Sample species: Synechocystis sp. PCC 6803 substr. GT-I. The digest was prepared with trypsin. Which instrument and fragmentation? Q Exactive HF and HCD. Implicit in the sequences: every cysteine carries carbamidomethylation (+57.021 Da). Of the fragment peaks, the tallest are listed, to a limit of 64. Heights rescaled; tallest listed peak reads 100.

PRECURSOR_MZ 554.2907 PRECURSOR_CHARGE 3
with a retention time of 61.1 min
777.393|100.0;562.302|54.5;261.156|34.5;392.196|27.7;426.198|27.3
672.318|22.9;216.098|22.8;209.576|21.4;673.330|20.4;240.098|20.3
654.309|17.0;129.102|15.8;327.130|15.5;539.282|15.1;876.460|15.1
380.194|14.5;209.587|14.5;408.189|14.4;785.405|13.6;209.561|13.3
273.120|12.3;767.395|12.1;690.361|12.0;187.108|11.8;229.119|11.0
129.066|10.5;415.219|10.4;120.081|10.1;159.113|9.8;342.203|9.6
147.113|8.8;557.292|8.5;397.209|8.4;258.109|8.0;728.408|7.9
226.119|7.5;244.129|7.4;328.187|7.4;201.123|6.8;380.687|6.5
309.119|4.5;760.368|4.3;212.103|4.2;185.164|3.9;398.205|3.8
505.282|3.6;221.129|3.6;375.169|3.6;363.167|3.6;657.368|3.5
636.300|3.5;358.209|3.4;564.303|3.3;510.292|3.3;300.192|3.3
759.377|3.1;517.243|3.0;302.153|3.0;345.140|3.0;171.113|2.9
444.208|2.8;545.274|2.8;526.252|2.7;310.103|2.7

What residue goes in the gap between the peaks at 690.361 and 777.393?
It works out to 87.032, which fits serine (S) (residue mass 87.032).

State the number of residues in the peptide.
15 residues in total.

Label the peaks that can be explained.
777.393 (y7+); 562.302 (y5+); 261.156 (y2+); 392.196 (y3+); 426.198 (b4-H2O+); 672.318 (b6+); 216.098 (QS internal); 673.330 (y6-NH3+); 240.098 (b2-H2O+); 654.309 (b6-H2O+); 129.102 (y1-H2O+); 327.130 (b3-H2O+); 539.282 (b5-H2O+); 876.460 (y8+); 380.194 (y7-H2O++); 785.405 (b7+); 273.120 (SQG internal); 767.395 (b7-H2O+); 690.361 (y6+); 187.108 (SV internal); 229.119 (LD internal); 415.219 (SVLD internal); 159.113 (SV-CO internal); 342.203 (LDL internal); 147.113 (y1+); 557.292 (b5+); 258.109 (b2+); 244.129 (y2-NH3+); 328.187 (VLD internal); 201.123 (LD-CO internal); 380.687 (y7-NH3++); 760.368 (y7-NH3+); 505.282 (y4+); 375.169 (y3-NH3+); 300.192 (SVL internal); 759.377 (y7-H2O+); 302.153 (GLM internal); 345.140 (b3+); 171.113 (GL internal); 444.208 (b4+); 545.274 (y5-NH3+)

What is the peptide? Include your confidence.
EQSVLDLVSQGLMNK
Estimated confidence: 99%

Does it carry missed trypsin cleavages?
Missed sites: 0.

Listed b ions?
b2, b3, b4, b5, b6 and b7.